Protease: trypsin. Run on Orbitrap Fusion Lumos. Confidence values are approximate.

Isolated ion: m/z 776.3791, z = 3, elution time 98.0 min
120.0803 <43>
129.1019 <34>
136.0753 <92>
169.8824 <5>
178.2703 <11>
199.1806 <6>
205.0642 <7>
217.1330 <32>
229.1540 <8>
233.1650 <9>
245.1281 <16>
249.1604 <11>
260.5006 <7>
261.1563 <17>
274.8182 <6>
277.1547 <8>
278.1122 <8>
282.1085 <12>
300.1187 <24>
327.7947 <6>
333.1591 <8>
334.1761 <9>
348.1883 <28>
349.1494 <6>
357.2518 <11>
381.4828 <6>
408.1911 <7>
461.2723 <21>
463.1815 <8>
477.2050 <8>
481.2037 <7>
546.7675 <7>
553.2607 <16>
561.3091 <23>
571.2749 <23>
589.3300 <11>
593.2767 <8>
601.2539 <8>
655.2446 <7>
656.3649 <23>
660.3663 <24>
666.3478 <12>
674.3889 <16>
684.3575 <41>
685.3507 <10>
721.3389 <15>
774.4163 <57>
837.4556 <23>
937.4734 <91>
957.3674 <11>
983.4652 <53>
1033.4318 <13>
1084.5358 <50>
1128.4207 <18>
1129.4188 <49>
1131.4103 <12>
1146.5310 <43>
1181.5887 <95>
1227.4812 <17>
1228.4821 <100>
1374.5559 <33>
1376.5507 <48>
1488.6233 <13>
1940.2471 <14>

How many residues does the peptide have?
Peptide length = 21 residues.

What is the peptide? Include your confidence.
- LGVGEDIPSDYPFYNAQISNK: near certain, 99%

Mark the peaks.
* 120.0803 = imm(F)
* 129.1019 = y1-H2O
* 136.0753 = imm(Y)
* 217.1330 = int PF-CO
* 245.1281 = int PF
* 261.1563 = y2
* 278.1122 = int YN
* 282.1085 = int PSD-H2O
* 300.1187 = int PSD
* 348.1883 = y3
* 349.1494 = int YNA
* 408.1911 = int YPF
* 461.2723 = y4
* 463.1815 = int PSDY
* 553.2607 = b6-H2O
* 571.2749 = b6
* 589.3300 = y5
* 656.3649 = a7
* 660.3663 = y6
* 666.3478 = b7-H2O
* 684.3575 = b7
* 721.3389 = y12-H2O²⁺
* 774.4163 = y7
* 937.4734 = y8
* 983.4652 = b10
* 1084.5358 = y9
* 1146.5310 = b11
* 1181.5887 = y10

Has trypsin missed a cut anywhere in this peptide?
The peptide contains none.

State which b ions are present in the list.
b6, b7, b10 and b11.